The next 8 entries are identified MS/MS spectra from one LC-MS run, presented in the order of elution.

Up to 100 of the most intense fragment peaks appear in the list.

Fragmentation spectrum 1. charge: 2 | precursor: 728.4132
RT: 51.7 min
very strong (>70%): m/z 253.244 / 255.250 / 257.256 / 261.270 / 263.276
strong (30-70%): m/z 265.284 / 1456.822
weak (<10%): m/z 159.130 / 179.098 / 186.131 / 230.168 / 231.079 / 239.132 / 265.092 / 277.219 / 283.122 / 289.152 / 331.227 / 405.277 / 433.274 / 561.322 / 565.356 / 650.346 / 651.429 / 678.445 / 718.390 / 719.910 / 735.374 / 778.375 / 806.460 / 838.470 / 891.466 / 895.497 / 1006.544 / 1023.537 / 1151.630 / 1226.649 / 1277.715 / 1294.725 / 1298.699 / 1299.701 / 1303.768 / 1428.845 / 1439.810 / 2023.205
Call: [+304.2071]-QQGC[+57.0215]INK[+304.2071] (90%)
Formula: C49[13C]14H108N14[15N]4O18S
Backbone bonds with an ion: 5 of 6
Taxon: Cricetulus griseus
Stretches of unproven order: N6-K7
Peak assignments:
mz,ion
405.277,a_1
433.274,b_1
561.322,b_2
565.356,y_2
678.445,y_3
719.910,p-NH3²⁺
778.375,b_4
838.470,y_4
891.466,b_5
895.497,y_5
1006.544,y_6-NH3
1023.537,y_6

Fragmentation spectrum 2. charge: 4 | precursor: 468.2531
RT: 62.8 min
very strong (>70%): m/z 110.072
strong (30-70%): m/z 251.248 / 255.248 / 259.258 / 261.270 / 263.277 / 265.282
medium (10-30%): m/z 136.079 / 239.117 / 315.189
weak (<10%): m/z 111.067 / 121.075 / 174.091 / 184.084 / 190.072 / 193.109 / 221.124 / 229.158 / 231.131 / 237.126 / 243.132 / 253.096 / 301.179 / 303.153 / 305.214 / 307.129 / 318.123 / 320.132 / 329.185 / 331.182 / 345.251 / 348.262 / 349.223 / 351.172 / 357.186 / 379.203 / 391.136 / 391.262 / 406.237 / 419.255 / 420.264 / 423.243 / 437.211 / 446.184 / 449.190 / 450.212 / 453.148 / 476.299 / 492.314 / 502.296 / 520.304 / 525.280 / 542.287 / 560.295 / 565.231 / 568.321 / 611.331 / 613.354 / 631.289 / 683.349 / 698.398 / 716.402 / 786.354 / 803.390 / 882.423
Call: [+304.2071]-NTHSILPQDHTFR (95%)
Formula: C76[13C]7H129N23[15N]2O24
Backbone bonds with an ion: 6 of 12
Stretches of unproven order: S4-P7, Q8-D9, T11-R13
Peak assignments:
mz,ion
110.072,imm. H
305.214,intact tag
329.185,b_3²⁺
391.262,a_1
419.255,b_1
423.243,y_3
492.314,a_2
502.296,b_2-H2O
520.304,b_2
542.287,y_4-H2O
560.295,y_4
786.354,y_6-NH3
803.390,y_6
882.423,y_7-H2O

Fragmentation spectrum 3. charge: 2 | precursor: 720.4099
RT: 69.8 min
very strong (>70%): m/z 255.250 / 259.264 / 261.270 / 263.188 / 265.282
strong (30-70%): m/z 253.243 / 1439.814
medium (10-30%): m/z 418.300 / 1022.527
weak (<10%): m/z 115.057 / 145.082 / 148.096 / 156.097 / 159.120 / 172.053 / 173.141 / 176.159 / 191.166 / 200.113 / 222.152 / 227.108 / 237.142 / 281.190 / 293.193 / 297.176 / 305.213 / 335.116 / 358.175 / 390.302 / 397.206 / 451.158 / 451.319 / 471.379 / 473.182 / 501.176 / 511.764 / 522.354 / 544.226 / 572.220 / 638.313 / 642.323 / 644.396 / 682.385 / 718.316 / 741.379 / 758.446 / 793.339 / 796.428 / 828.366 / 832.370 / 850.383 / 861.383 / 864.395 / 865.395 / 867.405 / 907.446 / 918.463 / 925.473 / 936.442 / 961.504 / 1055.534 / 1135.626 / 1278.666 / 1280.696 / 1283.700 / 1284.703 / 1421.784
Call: [+304.2071]-LPENC[+57.0215]AK[+304.2071] (90%)
Formula: C50[13C]14H108N12[15N]4O18S
Backbone bonds with an ion: 6 of 6
Stretches of unproven order: none
Peak assignments:
mz,ion
305.213,intact tag
390.302,a_1
418.300,b_1
451.319,y_1
511.764,y_6²⁺
522.354,y_2
644.396,b_3
682.385,y_3
758.446,b_4
796.428,y_4
907.446,y_5-H2O
918.463,b_5
925.473,y_5
1022.527,y_6
1439.814,p

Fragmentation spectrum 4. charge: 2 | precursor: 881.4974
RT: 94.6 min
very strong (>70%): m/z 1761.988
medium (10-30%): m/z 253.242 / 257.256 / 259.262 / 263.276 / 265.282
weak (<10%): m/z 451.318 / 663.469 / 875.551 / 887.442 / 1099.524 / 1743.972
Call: [+304.2071]-SSGTSYPDVLK[+304.2071] (90%)
Formula: C66[13C]14H130N14[15N]4O25
Backbone bonds with an ion: 3 of 10
Taxon: Bos taurus
Stretches of unproven order: S1-Y6, P7-D8, V9-L10
Peak assignments:
mz,ion
451.318,y_1
663.469,y_3
875.551,y_5
887.442,b_6
1099.524,b_8
1761.988,p

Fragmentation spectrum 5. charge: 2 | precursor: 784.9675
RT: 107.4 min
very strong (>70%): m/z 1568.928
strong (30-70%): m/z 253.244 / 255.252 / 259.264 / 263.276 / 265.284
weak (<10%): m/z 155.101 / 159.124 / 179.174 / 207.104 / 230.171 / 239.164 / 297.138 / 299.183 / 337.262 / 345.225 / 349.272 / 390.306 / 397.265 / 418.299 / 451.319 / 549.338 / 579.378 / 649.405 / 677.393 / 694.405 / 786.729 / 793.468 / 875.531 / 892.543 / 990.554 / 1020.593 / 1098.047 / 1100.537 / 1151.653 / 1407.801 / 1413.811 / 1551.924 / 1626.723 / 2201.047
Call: [+304.2071]-IMQVVDQK[+304.2071] (90%)
Formula: C57[13C]14H123N13[15N]4O19S
Backbone bonds with an ion: 7 of 7
Taxon: Cricetulus griseus
Stretches of unproven order: none
Peak assignments:
mz,ion
390.306,a_1
418.299,b_1
451.319,y_1
549.338,b_2
579.378,y_2
649.405,a_3
677.393,b_3
694.405,y_3
793.468,y_4
875.531,b_5
892.543,y_5
990.554,b_6
1020.593,y_6
1151.653,y_7
1568.928,p

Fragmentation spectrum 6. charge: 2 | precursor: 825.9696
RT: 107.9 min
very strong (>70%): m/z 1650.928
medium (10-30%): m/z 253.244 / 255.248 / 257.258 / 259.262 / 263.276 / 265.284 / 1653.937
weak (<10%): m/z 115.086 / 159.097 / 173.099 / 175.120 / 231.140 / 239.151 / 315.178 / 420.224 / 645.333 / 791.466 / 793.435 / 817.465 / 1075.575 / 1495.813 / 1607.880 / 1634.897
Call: [+304.2071]-ATVQSVLLDSTGR (90%)
Formula: C64[13C]7H124N18[15N]2O24
Backbone bonds with an ion: 4 of 12
Stretches of unproven order: A1-V3, Q4-S5, V6-D9, S10-G12
Peak assignments:
mz,ion
175.120,y_1
315.178,y_3-H2O
420.224,y_4
791.466,b_5
817.465,p-NH3²⁺
1075.575,y_10
1650.928,p

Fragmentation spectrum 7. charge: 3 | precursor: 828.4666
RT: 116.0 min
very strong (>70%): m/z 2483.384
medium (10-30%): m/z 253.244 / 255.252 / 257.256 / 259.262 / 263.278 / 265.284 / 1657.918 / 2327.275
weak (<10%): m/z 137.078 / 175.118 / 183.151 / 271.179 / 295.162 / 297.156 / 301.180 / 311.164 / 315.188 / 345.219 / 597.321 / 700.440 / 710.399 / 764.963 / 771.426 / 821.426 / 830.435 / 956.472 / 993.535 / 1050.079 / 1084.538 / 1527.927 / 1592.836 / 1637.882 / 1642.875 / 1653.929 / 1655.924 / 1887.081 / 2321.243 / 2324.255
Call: [+304.2071]-YEIMDGAPVK[+304.2071]GESIPIR (90%)
Formula: C99[13C]14H185N23[15N]4O32S
Backbone bonds with an ion: 8 of 16
Taxon: Cricetulus griseus
Stretches of unproven order: Y1-E2, M4-D5, G6-A7, P8-K10, G11-S13, P15-I16
Peak assignments:
mz,ion
175.118,y_1
271.179,y_2-NH3
597.321,b_2
700.440,y_10²⁺
710.399,b_3
771.426,y_7
956.472,b_5
993.535,b_13²⁺
1050.079,b_14²⁺
1084.538,b_7
1527.927,y_12
1887.081,y_15
2483.384,p

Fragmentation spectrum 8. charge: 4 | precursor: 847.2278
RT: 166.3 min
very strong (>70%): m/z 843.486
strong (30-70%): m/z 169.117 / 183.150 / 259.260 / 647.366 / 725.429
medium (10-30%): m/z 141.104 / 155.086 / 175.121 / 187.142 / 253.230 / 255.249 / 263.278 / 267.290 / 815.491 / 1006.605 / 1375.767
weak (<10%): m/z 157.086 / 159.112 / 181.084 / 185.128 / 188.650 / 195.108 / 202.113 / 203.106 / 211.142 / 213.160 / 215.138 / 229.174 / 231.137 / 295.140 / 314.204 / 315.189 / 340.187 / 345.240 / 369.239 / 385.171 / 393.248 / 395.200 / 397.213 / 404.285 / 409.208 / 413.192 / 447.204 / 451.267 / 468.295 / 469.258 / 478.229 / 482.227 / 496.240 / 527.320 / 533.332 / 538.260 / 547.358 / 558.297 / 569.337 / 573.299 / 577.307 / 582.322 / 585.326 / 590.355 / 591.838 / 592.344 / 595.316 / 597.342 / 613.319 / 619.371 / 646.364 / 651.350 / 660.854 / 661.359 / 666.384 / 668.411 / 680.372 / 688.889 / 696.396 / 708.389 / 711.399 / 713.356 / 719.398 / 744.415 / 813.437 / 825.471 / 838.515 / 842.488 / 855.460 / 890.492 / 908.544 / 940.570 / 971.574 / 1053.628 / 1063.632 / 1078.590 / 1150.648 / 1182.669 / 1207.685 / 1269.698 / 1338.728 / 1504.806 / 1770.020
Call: [+304.2071]-VEGGPVPLESSVLVTIEPAGSGPALGVTPPVR (99%)
Formula: C146[13C]7H254N36[15N]2O47
Backbone bonds with an ion: 21 of 31
Stretches of unproven order: P7-L8, S11-I16, P18-A19, P23-A24, P29-V31
Peak assignments:
mz,ion
175.121,y_1
340.187,PLE internal
404.285,b_1
451.267,y_4-NH3
468.295,y_4
533.332,b_2
569.337,y_5
590.355,b_3
613.319,PLESSV internal
619.371,a_4
647.366,b_4
668.411,y_6
725.429,y_7
744.415,b_5
815.491,a_6
825.471,b_6-H2O
838.515,y_8
843.486,b_6
1006.605,y_10
1053.628,b_8
1063.632,y_11
1150.648,y_12
1182.669,b_9
1207.685,y_13
1269.698,b_10
1338.728,b_11-H2O
1375.767,y_15
1504.806,y_16

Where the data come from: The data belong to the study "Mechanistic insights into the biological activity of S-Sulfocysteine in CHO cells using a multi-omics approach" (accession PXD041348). organism=Cricetulus griseus. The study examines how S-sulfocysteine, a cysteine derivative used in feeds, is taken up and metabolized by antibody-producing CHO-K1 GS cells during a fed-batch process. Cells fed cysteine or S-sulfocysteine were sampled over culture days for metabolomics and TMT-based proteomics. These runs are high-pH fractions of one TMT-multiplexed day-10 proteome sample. The sample: run type: fraction series; strain: CHO-K1 GS; material: cells; extract: tryptic peptides, high pH reversed-phase fraction; fraction: fraction 3. Digestion of the proteins employed trypsin. Instrument for these spectra: timsTOF Pro.